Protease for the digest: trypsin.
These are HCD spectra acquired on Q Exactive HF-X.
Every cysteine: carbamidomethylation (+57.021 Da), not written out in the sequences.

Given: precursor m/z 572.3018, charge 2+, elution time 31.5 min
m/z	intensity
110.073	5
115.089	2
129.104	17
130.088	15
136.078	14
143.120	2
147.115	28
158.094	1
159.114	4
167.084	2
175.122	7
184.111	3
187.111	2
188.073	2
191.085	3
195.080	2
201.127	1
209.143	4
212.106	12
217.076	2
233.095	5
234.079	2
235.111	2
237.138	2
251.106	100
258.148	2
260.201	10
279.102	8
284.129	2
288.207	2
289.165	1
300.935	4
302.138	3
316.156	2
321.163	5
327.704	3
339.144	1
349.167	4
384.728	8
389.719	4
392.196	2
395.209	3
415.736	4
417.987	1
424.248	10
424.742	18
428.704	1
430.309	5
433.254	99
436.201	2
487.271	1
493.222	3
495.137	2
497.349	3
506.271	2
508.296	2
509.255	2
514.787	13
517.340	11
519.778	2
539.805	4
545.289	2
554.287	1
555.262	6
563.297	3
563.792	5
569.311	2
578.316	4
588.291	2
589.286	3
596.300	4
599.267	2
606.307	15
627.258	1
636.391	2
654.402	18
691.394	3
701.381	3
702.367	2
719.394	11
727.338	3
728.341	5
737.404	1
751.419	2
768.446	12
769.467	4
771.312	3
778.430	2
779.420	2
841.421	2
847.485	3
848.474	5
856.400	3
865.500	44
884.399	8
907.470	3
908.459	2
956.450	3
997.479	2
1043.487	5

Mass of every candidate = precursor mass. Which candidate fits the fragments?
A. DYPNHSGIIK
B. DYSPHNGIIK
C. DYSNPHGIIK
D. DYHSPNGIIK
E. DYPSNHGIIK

A; DYPNHSGIIK.

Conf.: 0.99
Identified fragments:
y(1) 147.115
y(2) 260.201
y(4) 430.309
y(5) 517.340
y(6) 654.402
y(6)++ 327.704
y(7) 768.446
y(7)++ 384.728
y(8) 865.500
y(8)++ 433.254
y(9)++ 514.787
b(2) 279.102
b(5) 627.258
b(7) 771.312
b(8) 884.399
b(9) 997.479
y(1)-H2O 129.104
y(1)-NH3 130.088
y(6)-H2O 636.391
y(7)-NH3 751.419
y(8)-H2O 847.485
y(8)-NH3 848.474
y(8)-H2O++ 424.248
y(8)-NH3++ 424.742
y(9)-NH3++ 506.271
a(2) 251.106
a(5) 599.267
prec-H2O++ 563.297
prec-NH3++ 563.792
int(PN-CO) 184.111
int(PN) 212.106
int(SGI) 258.148
int(NHS) 339.144
int(PNH) 349.167
int(HSGI) 395.209
int(PNHS) 436.201
int(PNHSG) 493.222
int(PNHSGI) 606.307
imm(H) 110.073
imm(Y) 136.078